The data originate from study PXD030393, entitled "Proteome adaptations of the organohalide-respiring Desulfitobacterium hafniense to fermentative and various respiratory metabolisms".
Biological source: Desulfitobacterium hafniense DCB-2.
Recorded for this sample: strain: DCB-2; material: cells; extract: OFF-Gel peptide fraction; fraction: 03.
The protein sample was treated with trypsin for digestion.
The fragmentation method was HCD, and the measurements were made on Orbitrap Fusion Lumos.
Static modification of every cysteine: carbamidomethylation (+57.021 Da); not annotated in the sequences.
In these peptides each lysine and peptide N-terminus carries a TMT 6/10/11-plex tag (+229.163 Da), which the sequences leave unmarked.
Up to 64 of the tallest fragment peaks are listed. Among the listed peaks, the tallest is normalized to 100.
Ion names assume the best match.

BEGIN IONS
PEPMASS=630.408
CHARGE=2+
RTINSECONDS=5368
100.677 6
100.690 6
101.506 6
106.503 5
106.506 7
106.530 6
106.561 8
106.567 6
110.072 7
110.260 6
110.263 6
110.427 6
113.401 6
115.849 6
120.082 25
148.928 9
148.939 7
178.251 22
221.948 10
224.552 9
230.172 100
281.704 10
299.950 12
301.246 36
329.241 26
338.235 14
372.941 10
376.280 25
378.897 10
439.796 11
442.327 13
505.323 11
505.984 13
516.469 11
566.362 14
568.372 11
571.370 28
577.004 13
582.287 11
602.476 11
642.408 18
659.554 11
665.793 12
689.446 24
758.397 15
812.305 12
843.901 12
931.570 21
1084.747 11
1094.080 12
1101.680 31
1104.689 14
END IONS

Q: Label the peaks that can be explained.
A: [(376.280, "y1 +K"), (505.323, "y2 +E"), (689.446, "y4 +AI"), (931.570, "y6 +LE"), (329.241, "b1 +V"), (442.327, "b2 +L"), (571.370, "b3 +E"), (642.408, "b4 +A"), (301.246, "a1"), (230.172, "whole tag")]

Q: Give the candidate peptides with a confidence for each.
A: VLEAIEK, 90% / VIEALEK, 5%

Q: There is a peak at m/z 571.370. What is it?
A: At m/z 571.370 the ion is b3, which denotes the first 3 residues (VLE), charge 1+.

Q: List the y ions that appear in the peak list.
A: y1, y2, y4 and y6.

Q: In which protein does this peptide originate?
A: NADH dehydrogenase (Ubiquinone) 24 kDa subunit (Dhaf_1396, B8G2D4), residues 99 to 105.

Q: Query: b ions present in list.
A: b1, b2, b3 and b4.